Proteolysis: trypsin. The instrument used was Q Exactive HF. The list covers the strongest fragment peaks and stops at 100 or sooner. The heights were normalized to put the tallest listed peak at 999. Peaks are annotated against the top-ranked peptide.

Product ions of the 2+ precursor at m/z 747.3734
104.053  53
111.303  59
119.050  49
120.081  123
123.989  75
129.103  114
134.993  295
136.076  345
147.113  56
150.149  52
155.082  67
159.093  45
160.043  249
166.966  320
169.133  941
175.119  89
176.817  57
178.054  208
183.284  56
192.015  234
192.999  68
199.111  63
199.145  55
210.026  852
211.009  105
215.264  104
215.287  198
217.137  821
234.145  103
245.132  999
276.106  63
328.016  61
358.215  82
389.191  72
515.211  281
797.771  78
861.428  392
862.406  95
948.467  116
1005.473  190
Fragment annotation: 147.113 y(1); 234.145 y(2); 861.428 y(8); 948.467 y(9); 1005.473 y(10); 245.132 b(2); 358.215 b(3); 129.103 y(1)-H2O; 217.137 a(2); 515.211 int(PSQSD); 104.053 imm. M
Candidate: LMLMGSPSQSDISK - near certain
Chemical formula: C62H108N16O22S2; Theoretical neutral mass: 1492.7266 Da; Matched intensity: 39%; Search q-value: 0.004; Peptide ends: one end was not made by the enzyme; Order not shown by the fragments: L1-M2, P7-I12